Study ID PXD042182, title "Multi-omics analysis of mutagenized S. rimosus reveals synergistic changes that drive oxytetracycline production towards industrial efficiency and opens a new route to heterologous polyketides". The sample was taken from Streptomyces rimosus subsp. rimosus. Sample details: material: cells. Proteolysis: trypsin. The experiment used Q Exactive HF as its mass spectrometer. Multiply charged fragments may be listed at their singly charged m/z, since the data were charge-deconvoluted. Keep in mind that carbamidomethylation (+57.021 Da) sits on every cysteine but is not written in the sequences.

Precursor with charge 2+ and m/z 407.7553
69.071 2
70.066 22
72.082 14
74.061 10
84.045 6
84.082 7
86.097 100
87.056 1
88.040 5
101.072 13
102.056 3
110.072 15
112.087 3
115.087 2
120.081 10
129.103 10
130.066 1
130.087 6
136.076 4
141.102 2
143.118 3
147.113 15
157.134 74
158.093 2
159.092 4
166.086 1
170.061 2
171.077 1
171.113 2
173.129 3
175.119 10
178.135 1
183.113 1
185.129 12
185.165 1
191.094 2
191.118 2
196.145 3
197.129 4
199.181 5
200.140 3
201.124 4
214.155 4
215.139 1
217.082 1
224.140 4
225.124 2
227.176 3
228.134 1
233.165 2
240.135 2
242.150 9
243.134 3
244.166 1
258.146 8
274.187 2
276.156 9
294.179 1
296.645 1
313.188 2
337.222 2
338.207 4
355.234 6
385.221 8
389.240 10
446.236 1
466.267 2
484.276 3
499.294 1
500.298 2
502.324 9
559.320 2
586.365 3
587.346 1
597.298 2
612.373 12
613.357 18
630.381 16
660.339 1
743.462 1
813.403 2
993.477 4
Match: AIQLLEK (confidence 0.99)
Calculated mass: 813.4960 Da | Precursor mass error: +0.1 ppm | Intensity explained: 65% | Bond coverage: 6 of 6 | Protein's organism: Streptomyces rimosus | Stretches of unproven order: none
Fragment assignments: 84.045 = immonium E-18; 84.082 = immonium K-17; 86.097 = immonium L/I; 101.072 = immonium Q; 102.056 = immonium E; 129.103 = y1-18; 130.087 = y1-17; 147.113 = y1; 157.134 = a2; 185.129 = b2; 199.181 = LL-28 internal; 214.155 = IQ-28 internal; 215.139 = LE-28 internal; 225.124 = LE-18 internal; 227.176 = LL internal; 242.150 = IQ internal; 243.134 = LE internal; 258.146 = y2-18; 276.156 = y2; 313.188 = b3; 355.234 = IQL internal; 389.240 = y3; 484.276 = QLLE internal; 502.324 = y4; 612.373 = y5-18; 613.357 = y5-17; 630.381 = y5; 743.462 = y6